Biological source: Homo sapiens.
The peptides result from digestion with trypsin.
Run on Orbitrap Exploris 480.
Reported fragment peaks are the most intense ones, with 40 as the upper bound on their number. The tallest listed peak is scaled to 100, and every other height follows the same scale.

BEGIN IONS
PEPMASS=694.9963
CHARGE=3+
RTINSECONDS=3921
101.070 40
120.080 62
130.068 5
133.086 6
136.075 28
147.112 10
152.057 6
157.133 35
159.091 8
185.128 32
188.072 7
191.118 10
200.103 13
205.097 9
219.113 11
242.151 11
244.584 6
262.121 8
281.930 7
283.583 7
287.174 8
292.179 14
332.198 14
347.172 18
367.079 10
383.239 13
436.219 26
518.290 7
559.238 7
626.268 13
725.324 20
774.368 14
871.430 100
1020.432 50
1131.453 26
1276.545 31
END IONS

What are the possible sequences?
IAFAQYLQQC(+45.99)PFEDHVK (prob. 99%)

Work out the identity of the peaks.
101.070	imm Q
120.080	imm F
136.075	imm Y
147.112	y1
157.133	a2
185.128	b2
191.118	internal AF-CO
200.103	internal AQ
219.113	internal AF
242.151	internal LQ
332.198	b3
347.172	internal FAQ
383.239	y3
436.219	y7++
725.324	internal PFEDHV
774.368	y6
871.430	y7
1020.432	y8
1131.453	y9-NH3
1276.545	y10

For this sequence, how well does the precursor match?
By calculation the m/z is 694.9974, which means an error of -1.6 ppm.

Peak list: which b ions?
b2 and b3.

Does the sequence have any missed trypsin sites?
No missed sites.

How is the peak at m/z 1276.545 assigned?
The annotation at m/z 1276.545 is y10, which stands for the last 10 residues (QQCPFEDHVK), charge 1+.